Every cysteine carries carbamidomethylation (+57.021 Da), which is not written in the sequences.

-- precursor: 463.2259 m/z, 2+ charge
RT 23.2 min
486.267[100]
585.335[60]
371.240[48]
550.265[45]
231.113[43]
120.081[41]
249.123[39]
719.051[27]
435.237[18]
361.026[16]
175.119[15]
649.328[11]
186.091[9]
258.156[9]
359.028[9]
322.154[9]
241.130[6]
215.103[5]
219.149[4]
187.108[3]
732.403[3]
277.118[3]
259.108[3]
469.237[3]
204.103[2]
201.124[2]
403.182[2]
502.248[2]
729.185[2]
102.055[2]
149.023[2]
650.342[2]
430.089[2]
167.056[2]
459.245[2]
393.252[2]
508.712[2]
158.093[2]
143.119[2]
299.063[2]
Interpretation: EFVDLM(ox)R
Probability: 99%
PTMs: oxidation on M6 | Calculated monoisotopic mass: 924.4375 Da | Intensity explained: 73% | From protein: Citrate synthase (ACA1_183620, L8HAH1) | Residues: 274-280 | Protein's organism: Acanthamoeba castellanii | Precursor neutral mass: 924.437 Da
Marked peaks: {"y1": 175.119, "y2": 322.154, "y3": 435.237, "y4": 550.265, "y5": 649.328, "b2": 277.118, "y1-NH3": 158.093, "y2-CH4SO": 258.156, "y3-CH4SO": 371.240, "y4-CH4SO": 486.267, "y5-CH4SO": 585.335, "y6-CH4SO": 732.403, "b2-H2O": 259.108, "a1": 102.055, "a2": 249.123, "imm. F": 120.081}

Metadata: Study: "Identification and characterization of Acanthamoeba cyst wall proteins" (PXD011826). Sample from Acanthamoeba castellanii str. Neff. The sample: strain: Neff; material: purified mature cyst walls. Proteins were proteolysed with trypsin.